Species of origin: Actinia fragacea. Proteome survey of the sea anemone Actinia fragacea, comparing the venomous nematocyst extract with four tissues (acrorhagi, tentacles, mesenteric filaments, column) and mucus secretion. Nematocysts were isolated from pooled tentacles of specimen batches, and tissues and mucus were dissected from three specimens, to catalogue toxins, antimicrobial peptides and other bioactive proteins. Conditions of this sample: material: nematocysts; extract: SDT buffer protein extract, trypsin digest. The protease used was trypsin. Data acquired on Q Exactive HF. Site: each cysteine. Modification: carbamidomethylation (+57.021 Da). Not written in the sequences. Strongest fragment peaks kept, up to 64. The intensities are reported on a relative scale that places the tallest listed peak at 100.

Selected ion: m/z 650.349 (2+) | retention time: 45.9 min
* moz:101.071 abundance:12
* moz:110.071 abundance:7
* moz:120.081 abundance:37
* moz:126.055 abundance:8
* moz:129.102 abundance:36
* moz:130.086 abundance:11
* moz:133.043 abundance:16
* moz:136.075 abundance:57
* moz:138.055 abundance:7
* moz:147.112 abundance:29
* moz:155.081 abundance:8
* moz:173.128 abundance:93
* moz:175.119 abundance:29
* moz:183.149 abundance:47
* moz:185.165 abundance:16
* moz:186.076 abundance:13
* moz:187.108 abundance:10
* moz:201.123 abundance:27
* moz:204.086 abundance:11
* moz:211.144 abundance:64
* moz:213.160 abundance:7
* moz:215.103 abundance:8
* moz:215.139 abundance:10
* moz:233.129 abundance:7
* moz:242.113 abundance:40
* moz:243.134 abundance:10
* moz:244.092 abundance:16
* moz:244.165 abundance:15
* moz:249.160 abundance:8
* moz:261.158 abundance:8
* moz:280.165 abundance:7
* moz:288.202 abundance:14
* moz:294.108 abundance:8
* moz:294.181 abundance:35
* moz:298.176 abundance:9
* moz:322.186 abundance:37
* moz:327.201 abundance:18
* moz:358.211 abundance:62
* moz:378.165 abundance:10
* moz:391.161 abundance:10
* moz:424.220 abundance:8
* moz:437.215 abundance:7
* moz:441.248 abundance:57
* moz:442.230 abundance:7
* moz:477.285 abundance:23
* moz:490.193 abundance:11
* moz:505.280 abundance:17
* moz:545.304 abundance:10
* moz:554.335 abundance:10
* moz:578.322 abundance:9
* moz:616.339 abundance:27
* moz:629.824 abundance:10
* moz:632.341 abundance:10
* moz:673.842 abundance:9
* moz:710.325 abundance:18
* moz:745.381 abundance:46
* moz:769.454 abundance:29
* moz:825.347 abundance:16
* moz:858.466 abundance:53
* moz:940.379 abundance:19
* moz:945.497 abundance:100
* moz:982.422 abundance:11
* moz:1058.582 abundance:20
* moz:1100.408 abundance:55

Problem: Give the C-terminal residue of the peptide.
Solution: Arginine (R)

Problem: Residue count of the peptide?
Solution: The peptide is 12 residues long.

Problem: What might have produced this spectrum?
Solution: SGPLSLEAQEIR
How sure: 99%

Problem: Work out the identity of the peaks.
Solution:
101.071,immonium Q
175.119,y1
242.113,b3
280.165,internal-PLS-H2O
288.202,y2
298.176,internal-PLS
424.220,b5-H2O
442.230,b5
545.304,y4
578.322,y10^2
616.339,y5
745.381,y6
858.466,y7
945.497,y8
1058.582,y9

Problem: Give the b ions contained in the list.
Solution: b3 and b5.

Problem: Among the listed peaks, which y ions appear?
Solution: y1, y2, y4, y5, y6, y7, y8, y9 and y10.